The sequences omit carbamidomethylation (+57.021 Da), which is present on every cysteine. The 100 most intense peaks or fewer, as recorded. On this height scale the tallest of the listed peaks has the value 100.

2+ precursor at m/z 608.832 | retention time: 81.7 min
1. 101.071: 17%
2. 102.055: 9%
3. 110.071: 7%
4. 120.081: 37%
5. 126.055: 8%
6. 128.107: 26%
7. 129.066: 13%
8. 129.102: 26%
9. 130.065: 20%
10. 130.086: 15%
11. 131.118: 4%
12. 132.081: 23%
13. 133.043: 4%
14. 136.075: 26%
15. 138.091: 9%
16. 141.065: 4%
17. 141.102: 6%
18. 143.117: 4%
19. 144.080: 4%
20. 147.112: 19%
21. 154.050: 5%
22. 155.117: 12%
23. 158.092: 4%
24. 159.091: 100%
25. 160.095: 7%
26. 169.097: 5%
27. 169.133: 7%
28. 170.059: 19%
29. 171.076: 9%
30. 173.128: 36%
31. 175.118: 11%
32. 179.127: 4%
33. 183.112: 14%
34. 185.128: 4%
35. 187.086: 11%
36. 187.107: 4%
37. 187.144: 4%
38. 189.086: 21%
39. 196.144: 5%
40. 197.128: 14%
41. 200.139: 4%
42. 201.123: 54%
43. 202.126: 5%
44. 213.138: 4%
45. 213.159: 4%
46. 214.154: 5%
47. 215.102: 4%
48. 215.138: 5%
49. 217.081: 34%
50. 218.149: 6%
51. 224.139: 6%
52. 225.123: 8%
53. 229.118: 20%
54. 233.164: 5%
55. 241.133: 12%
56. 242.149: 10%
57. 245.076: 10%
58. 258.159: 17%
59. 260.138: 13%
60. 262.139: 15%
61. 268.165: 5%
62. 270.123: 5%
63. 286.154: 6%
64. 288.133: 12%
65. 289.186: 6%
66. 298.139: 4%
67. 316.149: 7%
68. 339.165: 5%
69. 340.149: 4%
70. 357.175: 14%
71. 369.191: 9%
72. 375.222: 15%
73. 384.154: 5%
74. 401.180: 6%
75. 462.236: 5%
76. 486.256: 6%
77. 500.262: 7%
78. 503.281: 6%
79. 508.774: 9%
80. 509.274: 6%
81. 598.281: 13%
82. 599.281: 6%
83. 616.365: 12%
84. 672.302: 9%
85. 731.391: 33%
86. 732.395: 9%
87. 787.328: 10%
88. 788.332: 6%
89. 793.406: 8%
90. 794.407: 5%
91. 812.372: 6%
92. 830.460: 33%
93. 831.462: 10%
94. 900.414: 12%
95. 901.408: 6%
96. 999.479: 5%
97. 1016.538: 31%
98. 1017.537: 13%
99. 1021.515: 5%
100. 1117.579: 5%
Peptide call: VTWVDLQLDK
Confidence in the match: very high, 99%
Molecular formula: C56H89N13O17
Theoretical neutral mass: 1215.6499 Da
Intensity explained: 45%
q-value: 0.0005
From protein: Bm2355 (Bma-sup-46, A0A0K0J5K4)
Species: Brugia malayi
Observed mass: 1215.649 Da
Order taken from the database: none
Peak assignments: 159.091 -> imm W; 201.123 -> b2; 173.128 -> a2; 731.391 -> y6; 830.460 -> y7; 1016.538 -> y8; 129.102 -> y1-H2O; 147.112 -> y1; 101.071 -> imm Q; 130.086 -> y1-NH3; 375.222 -> y3; 262.139 -> y2; 357.175 -> int. DLQ; 183.112 -> b2-H2O; 1017.537 -> y8 isotope; 616.365 -> y5; 831.462 -> y7 isotope; 732.395 -> y6 isotope; 369.191 -> b3-H2O; 508.774 -> y8(2+); 500.262 -> y8-NH3(2+); 160.095 -> imm W isotope; 509.274 -> y8(2+) isotope; 401.180 -> int. WVD; 503.281 -> y4; 486.256 -> y4-NH3; 202.126 -> b2 isotope; 1117.579 -> y9

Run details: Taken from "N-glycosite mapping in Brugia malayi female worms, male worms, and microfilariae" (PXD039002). Sample organism: Brugia malayi. Proteins were subjected to digestion with trypsin. Mass spectrometer: Q Exactive. Fragmentation method: HCD.